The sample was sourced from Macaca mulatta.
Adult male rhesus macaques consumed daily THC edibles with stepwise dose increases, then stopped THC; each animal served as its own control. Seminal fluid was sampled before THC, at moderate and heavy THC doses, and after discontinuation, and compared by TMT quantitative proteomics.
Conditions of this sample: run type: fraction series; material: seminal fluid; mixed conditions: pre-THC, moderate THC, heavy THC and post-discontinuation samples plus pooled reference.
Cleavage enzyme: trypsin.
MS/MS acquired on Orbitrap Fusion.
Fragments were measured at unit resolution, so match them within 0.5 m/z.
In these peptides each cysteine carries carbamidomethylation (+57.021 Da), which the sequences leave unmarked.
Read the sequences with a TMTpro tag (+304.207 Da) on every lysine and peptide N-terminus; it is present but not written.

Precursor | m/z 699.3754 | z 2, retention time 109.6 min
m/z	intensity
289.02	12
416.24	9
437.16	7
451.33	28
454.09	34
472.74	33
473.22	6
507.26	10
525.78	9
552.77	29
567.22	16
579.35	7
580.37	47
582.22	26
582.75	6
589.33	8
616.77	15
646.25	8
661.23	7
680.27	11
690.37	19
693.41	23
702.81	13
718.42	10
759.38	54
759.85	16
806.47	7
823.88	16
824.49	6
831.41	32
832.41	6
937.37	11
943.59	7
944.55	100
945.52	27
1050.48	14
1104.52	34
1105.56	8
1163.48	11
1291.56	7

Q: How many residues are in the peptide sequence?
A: A total of 9 residues.

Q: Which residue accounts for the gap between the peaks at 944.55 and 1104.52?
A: The match is cysteine (C) with carbamidomethylation: gap 159.97, residue mass 160.03.

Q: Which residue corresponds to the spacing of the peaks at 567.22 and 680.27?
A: For a gap of 113.05, the match is leucine or isoleucine (L/I), with residue mass 113.08.

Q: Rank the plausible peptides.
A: GVQELLCQF
Conf.: confident, 99%

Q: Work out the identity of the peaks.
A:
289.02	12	?
416.24	9	?
437.16	7	y(3)-NH3
451.33	28	?
454.09	34	y(3)
472.74	33	?
473.22	6	?
507.26	10	?
525.78	9	?
552.77	29	?
567.22	16	y(4)
579.35	7	?
580.37	47	?
582.22	26	?
582.75	6	?
589.33	8	b(3)
616.77	15	?
646.25	8	?
661.23	7	?
680.27	11	y(5)
690.37	19	?
693.41	23	?
702.81	13	?
718.42	10	b(4)
759.38	54	?
759.85	16	?
806.47	7	?
823.88	16	?
824.49	6	?
831.41	32	b(5)
832.41	6	b(5) M+1
937.37	11	y(7)
943.59	7	?
944.55	100	b(6)
945.52	27	b(6) M+1
1050.48	14	?
1104.52	34	b(7)
1105.56	8	b(7) M+1
1163.48	11	?
1291.56	7	?

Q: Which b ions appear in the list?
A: b3, b4, b5, b6 and b7.

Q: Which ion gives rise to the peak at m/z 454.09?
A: The annotation at m/z 454.09 is y(3), which stands for the last 3 residues (CQF), charge 1+.

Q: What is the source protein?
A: CD177 molecule (CD177, F7H098), residues 231 to 239.

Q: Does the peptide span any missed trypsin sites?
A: Missed cleavages: none.